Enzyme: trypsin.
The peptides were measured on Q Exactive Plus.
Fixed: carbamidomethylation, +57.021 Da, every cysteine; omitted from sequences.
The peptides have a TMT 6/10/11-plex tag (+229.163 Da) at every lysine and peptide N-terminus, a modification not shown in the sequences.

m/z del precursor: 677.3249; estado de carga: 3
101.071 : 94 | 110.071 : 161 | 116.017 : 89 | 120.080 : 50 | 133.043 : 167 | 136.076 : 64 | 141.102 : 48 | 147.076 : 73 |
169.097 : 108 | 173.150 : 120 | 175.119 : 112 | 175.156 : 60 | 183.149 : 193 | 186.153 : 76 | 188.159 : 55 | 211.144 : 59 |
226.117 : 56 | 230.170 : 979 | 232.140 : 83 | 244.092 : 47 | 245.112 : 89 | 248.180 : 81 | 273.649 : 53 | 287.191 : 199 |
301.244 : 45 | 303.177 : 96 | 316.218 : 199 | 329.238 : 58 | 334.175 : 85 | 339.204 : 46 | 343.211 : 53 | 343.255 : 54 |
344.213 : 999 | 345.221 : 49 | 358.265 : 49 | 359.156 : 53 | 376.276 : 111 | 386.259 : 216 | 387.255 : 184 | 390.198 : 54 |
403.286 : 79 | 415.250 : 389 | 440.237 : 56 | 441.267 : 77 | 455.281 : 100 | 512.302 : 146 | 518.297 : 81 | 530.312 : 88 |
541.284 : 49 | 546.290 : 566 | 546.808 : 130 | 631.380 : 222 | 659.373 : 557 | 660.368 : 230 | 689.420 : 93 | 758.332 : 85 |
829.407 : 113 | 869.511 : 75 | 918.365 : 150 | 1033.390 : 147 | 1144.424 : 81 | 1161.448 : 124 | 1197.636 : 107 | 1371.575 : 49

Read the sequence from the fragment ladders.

For precursor m/z 677.3249 and charge 3+: neutral mass 2028.953 Da.

y series read C-terminus first; origin at water plus a proton (19.018):
y1 175.119: +156.101 = R
y2 232.140: +57.021 = G
y3 303.177: +71.037 = A
y4 440.237: +137.060 = H
y5 541.284: +101.047 = T
y7 758.332: +217.048 = tentatively C(+57.02) + G, order unknown
y8 918.365: +160.033 = C(+57.02)
y9 1033.390: +115.025 = D
y10 1161.448: +128.058 = Q
y12 1371.575: +210.127 = tentatively L/I + P, order unknown
Delta mass, final y ion to intact peptide (MH+): 658.39 = a gap (residues unknown)

b ladder, starting at 1.007 for a proton, read from the N-terminus:
b1 287.191: +286.184 = G with the terminal +229.16
b2 386.259: +99.068 = V
b3 546.290: +160.031 = C(+57.02)
b4 659.373: +113.083 = L/I
b6 869.511: +210.138 = tentatively L/I + P, order unknown

Reading, N- to C-terminus: GVCL{210.138}QDC{217.048}THAGR (unresolved stretches are given as masses). L is written for L/I.

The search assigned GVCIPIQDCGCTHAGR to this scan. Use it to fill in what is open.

PI accounts for the 210.138 gap (calc. 210.137).
GC(cam) accounts for the 217.048 gap (calc. 217.052).
Whole peptide: calculated 2028.949 Da, measured 2028.953.

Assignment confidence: confident
Assignments: whole tag 230.170, b3 546.290, b4 659.373, a4 631.380, b2 386.259, b1 287.191, C(cam) immonium 133.043, H immonium 110.071, y8 918.365, y9 1033.390, y10 1161.448, y1 175.119, y3 303.177, Q immonium 101.071, y7 758.332, y2 232.140, y10-NH3 1144.424, a3 518.297, b6 869.511, y4 440.237, y12 1371.575, a2 358.265, y5 541.284, int(PIQ) 339.204